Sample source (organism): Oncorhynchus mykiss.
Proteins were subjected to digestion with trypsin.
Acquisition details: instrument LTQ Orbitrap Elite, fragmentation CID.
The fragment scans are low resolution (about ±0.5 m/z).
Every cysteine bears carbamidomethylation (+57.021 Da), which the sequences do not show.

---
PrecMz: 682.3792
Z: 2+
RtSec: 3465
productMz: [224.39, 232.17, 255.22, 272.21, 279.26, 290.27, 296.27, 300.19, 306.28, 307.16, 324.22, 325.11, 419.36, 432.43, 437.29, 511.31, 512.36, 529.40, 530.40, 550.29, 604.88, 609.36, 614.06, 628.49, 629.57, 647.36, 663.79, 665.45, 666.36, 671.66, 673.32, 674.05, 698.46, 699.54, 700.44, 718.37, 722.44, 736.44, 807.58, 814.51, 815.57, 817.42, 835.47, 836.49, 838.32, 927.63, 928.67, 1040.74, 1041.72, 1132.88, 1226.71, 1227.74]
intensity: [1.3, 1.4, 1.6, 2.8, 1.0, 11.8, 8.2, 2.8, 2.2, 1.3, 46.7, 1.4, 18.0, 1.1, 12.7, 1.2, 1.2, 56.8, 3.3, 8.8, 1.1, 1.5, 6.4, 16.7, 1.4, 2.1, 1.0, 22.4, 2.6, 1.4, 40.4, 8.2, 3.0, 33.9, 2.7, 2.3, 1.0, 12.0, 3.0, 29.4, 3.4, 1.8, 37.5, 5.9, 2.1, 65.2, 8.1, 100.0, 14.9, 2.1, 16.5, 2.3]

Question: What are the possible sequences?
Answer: HWILDAVPSIGR (0.99)

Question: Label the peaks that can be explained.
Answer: 232.17 y2 +GR; 529.40 y5 +PSI; 628.49 y6 +V; 699.54 y7 +A; 814.51 y8 +D; 927.63 y9 +L; 1040.74 y10 +I; 1226.71 y11 +W; 614.06 y11++; 324.22 b2 +HW; 437.29 b3 +I; 550.29 b4 +L; 665.45 b5 +D; 736.44 b6 +A; 835.47 b7 +V; 1132.88 b10 +PSI; 306.28 b2-H2O; 419.36 b3-H2O; 647.36 b5-H2O; 718.37 b6-H2O; 296.27 a2; 807.58 a7; 673.32 parent-H2O++; 530.40 y5 isotope; 629.57 y6 isotope; 666.36 b5 isotope; 700.44 y7 isotope; 815.57 y8 isotope; 836.49 b7 isotope; 928.67 y9 isotope; 1041.72 y10 isotope; 1227.74 y11 isotope

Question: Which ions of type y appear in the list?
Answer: y2, y5, y6, y7, y8, y9, y10 and y11.

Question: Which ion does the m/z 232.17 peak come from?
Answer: m/z: 232.17 | Ion: y2 | Description: the last 2 residues (GR), charge 1+

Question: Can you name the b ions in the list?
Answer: b2, b3, b4, b5, b6, b7 and b10.